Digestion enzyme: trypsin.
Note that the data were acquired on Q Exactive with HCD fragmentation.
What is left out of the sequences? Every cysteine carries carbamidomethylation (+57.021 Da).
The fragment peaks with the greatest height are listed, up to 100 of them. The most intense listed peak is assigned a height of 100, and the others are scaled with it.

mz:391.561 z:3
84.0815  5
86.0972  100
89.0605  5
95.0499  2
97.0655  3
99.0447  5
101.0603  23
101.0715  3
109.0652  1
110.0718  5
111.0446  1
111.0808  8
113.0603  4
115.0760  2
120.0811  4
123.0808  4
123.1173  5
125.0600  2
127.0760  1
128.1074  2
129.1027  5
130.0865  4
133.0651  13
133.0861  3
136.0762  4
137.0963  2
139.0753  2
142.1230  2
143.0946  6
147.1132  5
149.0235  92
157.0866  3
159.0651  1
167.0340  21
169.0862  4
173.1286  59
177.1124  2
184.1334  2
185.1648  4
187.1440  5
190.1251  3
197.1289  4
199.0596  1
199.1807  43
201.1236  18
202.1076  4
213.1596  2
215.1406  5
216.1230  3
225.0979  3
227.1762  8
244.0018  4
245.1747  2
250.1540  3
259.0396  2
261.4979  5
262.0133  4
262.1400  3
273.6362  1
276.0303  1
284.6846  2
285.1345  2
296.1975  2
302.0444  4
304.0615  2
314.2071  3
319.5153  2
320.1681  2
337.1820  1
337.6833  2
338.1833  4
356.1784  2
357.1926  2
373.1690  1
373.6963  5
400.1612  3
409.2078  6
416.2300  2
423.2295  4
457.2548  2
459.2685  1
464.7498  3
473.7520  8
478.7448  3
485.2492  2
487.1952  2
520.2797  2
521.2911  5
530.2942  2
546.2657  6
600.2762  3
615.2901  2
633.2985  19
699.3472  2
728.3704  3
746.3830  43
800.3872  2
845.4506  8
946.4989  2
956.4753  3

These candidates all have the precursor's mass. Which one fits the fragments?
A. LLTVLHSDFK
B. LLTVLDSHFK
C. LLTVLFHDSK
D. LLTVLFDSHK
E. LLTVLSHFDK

LLTVLSHFDK, labeled E. Match counts for b and y ions: 11 for A, 11 for B, 10 for C, 10 for D and 14 for E.

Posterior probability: 99%
Interpreted peaks: 84.0815 Imm-K-17 | 86.0972 Imm-L/I | 110.0718 Imm-H | 120.0811 Imm-F | 129.1027 y1-18 | 130.0865 y1-17 | 147.1132 y1 | 173.1286 int TV-28 | 185.1648 int VL-28 | 187.1440 int LT-28 | 197.1289 int LT-18 | 199.1807 a2 | 201.1236 int TV | 213.1596 int VL | 215.1406 int LT | 225.0979 int SH | 227.1762 b2 | 262.1400 y2 | 273.6362 y4^2 | 285.1345 int HF | 296.1975 int LTV-18 | 314.2071 int LTV | 338.1833 int LSH | 373.6963 y6^2 | 400.1612 int HFD | 409.2078 y3 | 423.2295 y7^2 | 464.7498 y8-18^2 | 473.7520 y8^2 | 485.2492 int LSHF | 487.1952 int SHFD | 521.2911 y9-18^2 | 530.2942 y9^2 | 546.2657 y4 | 615.2901 y5-18 | 633.2985 y5 | 728.3704 y6-18 | 746.3830 y6 | 845.4506 y7 | 946.4989 y8